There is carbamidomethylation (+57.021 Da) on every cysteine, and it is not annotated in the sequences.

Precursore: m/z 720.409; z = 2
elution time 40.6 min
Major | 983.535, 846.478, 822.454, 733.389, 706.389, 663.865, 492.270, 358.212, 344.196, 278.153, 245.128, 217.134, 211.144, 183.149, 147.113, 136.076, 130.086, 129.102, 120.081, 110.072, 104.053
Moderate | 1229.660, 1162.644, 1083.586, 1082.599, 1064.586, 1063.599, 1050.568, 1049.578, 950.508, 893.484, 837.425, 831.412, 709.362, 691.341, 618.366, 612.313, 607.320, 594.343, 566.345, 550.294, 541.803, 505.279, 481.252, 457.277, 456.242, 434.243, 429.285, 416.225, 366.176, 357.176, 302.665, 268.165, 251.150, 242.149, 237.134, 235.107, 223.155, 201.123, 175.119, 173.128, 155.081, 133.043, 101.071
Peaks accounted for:
- 147.113: y(1) +K
- 278.153: y(2) +M
- 434.243: y(4) +GV
- 505.279: y(5) +A
- 618.366: y(6) +I
- 733.389: y(7) +D
- 846.478: y(8) +L
- 983.535: y(9) +H
- 492.270: y(9)²⁺
- 1082.599: y(10) +V
- 541.803: y(10)²⁺
- 1229.660: y(11) +F
- 663.865: y(12)²⁺ +P
- 211.144: b(2) +IP
- 358.212: b(3) +F
- 457.277: b(4) +V
- 594.343: b(5) +H
- 822.454: b(7) +LD
- 1063.599: b(10) +IAG
- 1162.644: b(11) +V
- 129.102: y(1)-H2O
- 130.086: y(1)-NH3
- 1064.586: y(10)-H2O
- 183.149: a(2)
- 429.285: a(4)
- 566.345: a(5)
- 217.134: int PF-CO
- 223.155: int HL-CO
- 237.134: int VH
- 242.149: int IAG
- 245.128: int PF
- 251.150: int HL
- 344.196: int PFV
- 357.176: int DIAG
- 366.176: int HLD
- 709.362: int PFVHLD
- 104.053: M immonium
- 110.072: H immonium
- 120.081: F immonium
Peptide call: IPFVHLDIAGVMK, probability 99%
Formula: C68H110N16O16S | Calculated monoisotopic mass: 1438.8006 Da | Matched intensity: 79% | Cleavages seen: 12 of 12 | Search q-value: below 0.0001 | Protein: Leucine aminopeptidase protein (EmuJ_001133600, A0A068YN75) | Position in protein: 553-565 | Taxon: Echinococcus multilocularis

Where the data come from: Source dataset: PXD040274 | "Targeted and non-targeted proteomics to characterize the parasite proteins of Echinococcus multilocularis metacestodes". Source organism: Echinococcus multilocularis. The sample: material: metacestode vesicle tissue; method: nanoLC C18, Q Exactive, data-dependent label-free. Cleaved with trypsin. Precursors were fragmented using HCD.